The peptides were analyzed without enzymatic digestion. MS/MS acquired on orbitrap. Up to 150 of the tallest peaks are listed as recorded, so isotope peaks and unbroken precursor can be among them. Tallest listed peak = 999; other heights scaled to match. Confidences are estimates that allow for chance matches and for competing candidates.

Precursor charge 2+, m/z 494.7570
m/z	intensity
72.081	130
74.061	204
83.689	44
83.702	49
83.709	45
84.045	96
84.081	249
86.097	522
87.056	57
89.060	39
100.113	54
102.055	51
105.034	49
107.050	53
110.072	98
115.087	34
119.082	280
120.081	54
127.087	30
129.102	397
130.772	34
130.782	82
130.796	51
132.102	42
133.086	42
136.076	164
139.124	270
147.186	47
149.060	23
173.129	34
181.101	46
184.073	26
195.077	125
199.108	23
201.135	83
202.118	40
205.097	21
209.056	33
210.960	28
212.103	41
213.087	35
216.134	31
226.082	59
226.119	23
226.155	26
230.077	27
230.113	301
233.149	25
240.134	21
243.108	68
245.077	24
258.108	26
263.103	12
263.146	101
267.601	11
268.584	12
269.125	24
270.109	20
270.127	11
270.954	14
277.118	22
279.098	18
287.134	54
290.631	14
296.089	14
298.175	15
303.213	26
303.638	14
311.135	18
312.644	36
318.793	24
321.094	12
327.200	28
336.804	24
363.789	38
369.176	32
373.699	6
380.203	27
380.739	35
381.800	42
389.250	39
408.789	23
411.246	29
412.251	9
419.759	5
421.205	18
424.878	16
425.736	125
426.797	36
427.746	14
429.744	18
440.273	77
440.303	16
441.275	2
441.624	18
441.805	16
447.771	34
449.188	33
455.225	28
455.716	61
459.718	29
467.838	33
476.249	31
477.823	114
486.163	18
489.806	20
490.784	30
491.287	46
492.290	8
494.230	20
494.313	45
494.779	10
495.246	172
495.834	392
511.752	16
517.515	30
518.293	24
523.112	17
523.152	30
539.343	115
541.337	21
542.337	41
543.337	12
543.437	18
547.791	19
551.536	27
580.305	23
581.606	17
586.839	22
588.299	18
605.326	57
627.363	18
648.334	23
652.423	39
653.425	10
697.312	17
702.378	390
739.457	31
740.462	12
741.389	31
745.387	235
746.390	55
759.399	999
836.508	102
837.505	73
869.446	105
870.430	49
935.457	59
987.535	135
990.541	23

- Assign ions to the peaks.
  y(1) +L	132.102
y(2) +T	233.149
y(3) +R	389.250
y(4) +E	518.293
y(5) +S	605.326
y(6) +P	702.378
y(7) +G	759.399
y(7)²⁺	380.203
b(2) +TQ	230.113
b(3) +G	287.134
y(5)-NH3	588.299
y(7)-H2O	741.389
y(8)-H2O	869.446
y(8)-NH3	870.430
b(2)-H2O	212.103
b(2)-NH3	213.087
b(3)-H2O	269.125
b(3)-NH3	270.109
a(1)	74.061
a(2)	202.118
Imm-E-H2O	84.045
Imm-L/I	86.097
Imm-E	102.055

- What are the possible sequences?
  - TQGPSERTL | 0.99

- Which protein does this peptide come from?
  Liprin-beta-2 (PPFIBP2, Q8ND30), residues 320 to 328.

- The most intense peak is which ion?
  The peak at m/z 759.399 is y(7): the last 7 residues (GPSERTL), charge 1+.